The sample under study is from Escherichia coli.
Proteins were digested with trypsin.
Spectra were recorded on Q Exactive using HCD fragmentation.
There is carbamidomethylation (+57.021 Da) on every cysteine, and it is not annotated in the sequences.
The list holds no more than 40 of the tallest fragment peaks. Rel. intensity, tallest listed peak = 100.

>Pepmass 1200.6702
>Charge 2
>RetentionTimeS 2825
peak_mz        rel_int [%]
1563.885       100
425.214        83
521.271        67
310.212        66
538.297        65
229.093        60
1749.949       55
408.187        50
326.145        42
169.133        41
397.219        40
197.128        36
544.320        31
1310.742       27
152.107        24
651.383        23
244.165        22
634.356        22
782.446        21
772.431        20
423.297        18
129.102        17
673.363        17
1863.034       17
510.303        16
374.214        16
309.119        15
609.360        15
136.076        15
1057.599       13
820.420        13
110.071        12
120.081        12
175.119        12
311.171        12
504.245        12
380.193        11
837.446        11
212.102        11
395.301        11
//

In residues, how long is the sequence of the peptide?
Its length is 23 residues.

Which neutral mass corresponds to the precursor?
Computed: 2399.326 Da. Method: (m/z − 1.00728) × 2.

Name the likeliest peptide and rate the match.
NNPVLIGEPGVGK(cr)TAIVEGLAQR
ID confidence: secure

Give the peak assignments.
169.133 is int PV-CO; 175.119 is y1; 197.128 is int PV; 212.102 is int NP; 229.093 is b2; 309.119 is b3-NH3; 310.212 is int PVL; 311.171 is int NPV; 326.145 is b3; 374.214 is y3; 397.219 is a4; 408.187 is b4-NH3; 423.297 is int PVLI; 425.214 is b4; 510.303 is a5; 521.271 is b5-NH3; 538.297 is b5; 544.320 is y5; 609.360 is int PVLIGE; 634.356 is b6-NH3; 651.383 is b6; 673.363 is y6; 772.431 is y7; 782.446 is y15^2; 820.420 is b8-NH3; 837.446 is b8; 1057.599 is y10; 1310.742 is y12; 1563.885 is y15; 1749.949 is y17; 1863.034 is y18

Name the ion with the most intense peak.
Identity of m/z 1563.885: y15 - the last 15 residues (PGVGKTAIVEGLAQR), charge 1+.